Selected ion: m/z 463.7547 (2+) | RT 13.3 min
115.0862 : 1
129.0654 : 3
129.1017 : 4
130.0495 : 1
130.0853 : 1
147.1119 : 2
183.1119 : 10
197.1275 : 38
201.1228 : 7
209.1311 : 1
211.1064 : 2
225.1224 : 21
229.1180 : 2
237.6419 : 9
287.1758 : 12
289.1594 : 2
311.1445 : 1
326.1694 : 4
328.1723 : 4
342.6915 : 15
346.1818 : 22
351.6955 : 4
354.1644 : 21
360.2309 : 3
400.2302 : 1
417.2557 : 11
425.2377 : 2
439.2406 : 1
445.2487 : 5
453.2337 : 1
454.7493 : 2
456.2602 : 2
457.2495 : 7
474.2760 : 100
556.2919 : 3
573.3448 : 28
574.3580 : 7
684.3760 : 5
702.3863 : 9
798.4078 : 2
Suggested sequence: (-18.01)-EIEVGGGRK (75%) or something unlisted (25%)
Peak assignments:
  129.1017 y1-H2O
  130.0853 y1-NH3
  147.1119 y1
  197.1275 a2
  201.1228 internal-EV-CO
  209.1311 y4++
  211.1064 internal-EV-H2O
  225.1224 b2
  229.1180 internal-EV
  237.6419 y5++
  287.1758 y6++
  326.1694 a3
  328.1723 internal-GGGR
  342.6915 y7-H2O++
  351.6955 y7++
  354.1644 b3
  360.2309 y3
  400.2302 y4-NH3
  417.2557 y4
  425.2377 a4
  453.2337 b4
  454.7493 precursor-H2O++
  457.2495 y5-NH3
  474.2760 y5
  573.3448 y6
  684.3760 y7-H2O
  702.3863 y7

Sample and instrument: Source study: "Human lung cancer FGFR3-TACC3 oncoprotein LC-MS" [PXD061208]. Sample: Homo sapiens. Recorded for this sample: strain: A549; material: cell lysate immunoprecipitate; genotype: FGFR3 overexpression; extract: anti-FLAG immunoprecipitation. Cleavage enzyme: trypsin. Acquired on Orbitrap Exploris 480 with HCD.